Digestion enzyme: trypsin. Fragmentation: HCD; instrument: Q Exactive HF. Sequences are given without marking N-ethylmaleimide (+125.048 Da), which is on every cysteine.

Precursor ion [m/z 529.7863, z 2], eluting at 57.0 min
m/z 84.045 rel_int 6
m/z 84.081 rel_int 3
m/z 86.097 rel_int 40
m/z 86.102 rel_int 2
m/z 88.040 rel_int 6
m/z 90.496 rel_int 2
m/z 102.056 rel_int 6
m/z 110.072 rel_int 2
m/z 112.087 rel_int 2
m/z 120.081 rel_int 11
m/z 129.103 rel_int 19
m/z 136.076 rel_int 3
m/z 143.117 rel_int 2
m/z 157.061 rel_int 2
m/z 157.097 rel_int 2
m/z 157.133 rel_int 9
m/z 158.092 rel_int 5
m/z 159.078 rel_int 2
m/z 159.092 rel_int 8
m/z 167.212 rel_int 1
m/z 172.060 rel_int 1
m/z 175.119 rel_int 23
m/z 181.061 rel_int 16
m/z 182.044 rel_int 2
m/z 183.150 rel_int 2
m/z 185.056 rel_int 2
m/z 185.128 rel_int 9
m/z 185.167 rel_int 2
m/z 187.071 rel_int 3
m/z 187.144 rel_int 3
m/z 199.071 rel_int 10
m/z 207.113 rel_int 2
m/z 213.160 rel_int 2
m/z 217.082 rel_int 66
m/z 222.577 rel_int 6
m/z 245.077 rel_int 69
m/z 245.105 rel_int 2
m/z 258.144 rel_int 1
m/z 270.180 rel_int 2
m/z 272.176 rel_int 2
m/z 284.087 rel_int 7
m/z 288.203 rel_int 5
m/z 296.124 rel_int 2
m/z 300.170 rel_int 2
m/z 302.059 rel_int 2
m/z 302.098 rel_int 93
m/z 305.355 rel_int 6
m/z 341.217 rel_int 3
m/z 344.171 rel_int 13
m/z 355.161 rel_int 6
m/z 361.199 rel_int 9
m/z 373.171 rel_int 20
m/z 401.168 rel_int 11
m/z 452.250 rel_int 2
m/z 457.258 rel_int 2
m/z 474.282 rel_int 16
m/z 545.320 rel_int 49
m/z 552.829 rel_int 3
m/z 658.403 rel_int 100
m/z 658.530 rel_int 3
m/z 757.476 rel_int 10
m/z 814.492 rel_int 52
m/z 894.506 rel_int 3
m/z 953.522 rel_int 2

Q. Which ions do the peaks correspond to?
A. 175.119 [y1 +R], 361.199 [y2 +W], 474.282 [y3 +L], 545.320 [y4 +A], 658.403 [y5 +I], 757.476 [y6 +V], 814.492 [y7 +G], 245.077 [b2 +DE], 302.098 [b3 +G], 401.168 [b4 +V], 158.092 [y1-NH3], 344.171 [y2-NH3], 457.258 [y3-NH3], 284.087 [b3-H2O], 88.040 [a1], 217.082 [a2], 373.171 [a4], 129.103 [int. GV-CO], 157.097 [int. GV], 157.133 [int. IA-CO], 159.078 [int. EG-CO], 185.128 [int. IA], 185.167 [int. VI-CO], 187.071 [int. EG], 213.160 [int. VI], 270.180 [int. GVI], 272.176 [int. LW-CO], 300.170 [int. LW], 341.217 [int. GVIA], 84.045 [imm. E-H2O], 86.097 [imm. L/I], 102.056 [imm. E], 112.087 [imm. R-NH3], 159.092 [imm. W]

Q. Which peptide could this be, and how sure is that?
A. DEGVIALWR
Confidence in the match: 0.99
Runners-up: none found

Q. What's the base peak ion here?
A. Identity of m/z 658.403: y5 - the last 5 residues (IALWR), charge 1+.

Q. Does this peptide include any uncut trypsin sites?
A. No missed cleavages.